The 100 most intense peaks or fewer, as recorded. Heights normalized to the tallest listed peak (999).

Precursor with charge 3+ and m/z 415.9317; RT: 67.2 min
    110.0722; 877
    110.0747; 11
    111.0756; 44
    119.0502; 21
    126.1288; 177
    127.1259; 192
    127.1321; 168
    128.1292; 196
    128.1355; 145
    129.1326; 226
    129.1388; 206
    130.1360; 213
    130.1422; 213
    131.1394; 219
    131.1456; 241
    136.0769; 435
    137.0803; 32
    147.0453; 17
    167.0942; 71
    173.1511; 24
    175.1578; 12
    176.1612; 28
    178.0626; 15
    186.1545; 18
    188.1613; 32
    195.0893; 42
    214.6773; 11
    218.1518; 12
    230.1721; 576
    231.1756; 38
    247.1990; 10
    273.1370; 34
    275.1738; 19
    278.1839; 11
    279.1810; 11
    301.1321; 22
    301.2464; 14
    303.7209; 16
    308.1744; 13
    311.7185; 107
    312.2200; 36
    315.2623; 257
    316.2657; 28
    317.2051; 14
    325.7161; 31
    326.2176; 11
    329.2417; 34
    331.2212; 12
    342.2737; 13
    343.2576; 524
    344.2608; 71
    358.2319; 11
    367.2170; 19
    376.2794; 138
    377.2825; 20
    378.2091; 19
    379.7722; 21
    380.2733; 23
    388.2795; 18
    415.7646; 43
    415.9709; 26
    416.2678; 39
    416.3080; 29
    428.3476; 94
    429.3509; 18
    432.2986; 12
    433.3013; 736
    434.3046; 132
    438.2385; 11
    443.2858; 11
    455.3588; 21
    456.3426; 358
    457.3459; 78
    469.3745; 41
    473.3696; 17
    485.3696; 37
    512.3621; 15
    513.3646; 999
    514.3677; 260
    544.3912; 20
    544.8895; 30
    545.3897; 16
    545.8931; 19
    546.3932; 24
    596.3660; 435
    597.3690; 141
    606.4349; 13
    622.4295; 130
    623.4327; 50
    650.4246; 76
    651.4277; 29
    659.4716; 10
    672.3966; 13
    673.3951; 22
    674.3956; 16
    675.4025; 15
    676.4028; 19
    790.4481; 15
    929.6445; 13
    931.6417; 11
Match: (tmt)-LIGHYGK(tmt) (confidence 99%)
Modified residues: a TMT 6/10/11-plex tag on the N-terminus and a TMT 6/10/11-plex tag on K7
Elemental formula: C53[13C]8H98N12[15N]2O13
Precursor error: +6.9 ppm
Matched intensity: 89%
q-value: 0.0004
Protein match: histidine kinase (Dhaf_1339, B8G277)
Organism: Desulfitobacterium hafniense
Precursor neutral mass: 1244.773 Da
Residues whose order the peaks leave open: none
Peak identities:
ion	m/z
Imm-H	110.0722
Imm-H+i	111.0756
reporter	126.1288
reporter	127.1259
reporter	127.1321
reporter	128.1292
reporter	128.1355
reporter	129.1326
reporter	129.1388
reporter	130.1360
reporter	130.1422
reporter	131.1394
reporter	131.1456
Imm-Y	136.0769
Imm-Y+i	137.0803
int(GH-CO)	167.0942
int(GH)	195.0893
cleaved tag	230.1721
cleaved tag+i	231.1756
int(HY-CO)	273.1370
int(HY)	301.1321
int(IGH)	308.1744
a1	315.2623
a1+i	316.2657
b4^2	325.7161
b4^2+i	326.2176
b1	343.2576
b1+i	344.2608
y4^2	367.2170
y1	376.2794
y1+i	377.2825
a2	428.3476
a2+i	429.3509
y2	433.3013
y2+i	434.3046
b2	456.3426
b2+i	457.3459
a3	485.3696
b3	513.3646
b3+i	514.3677
y3	596.3660
y3+i	597.3690
a4	622.4295
a4+i	623.4327
b4	650.4246
b4+i	651.4277
y5	790.4481

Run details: Taxonomy: Desulfitobacterium hafniense DCB-2. Experimental condition: strain: DCB-2; material: cells; extract: OFF-Gel peptide fraction; fraction: 12. Enzyme: trypsin. The fragmentation method was HCD, and the measurements were made on Orbitrap Fusion Lumos.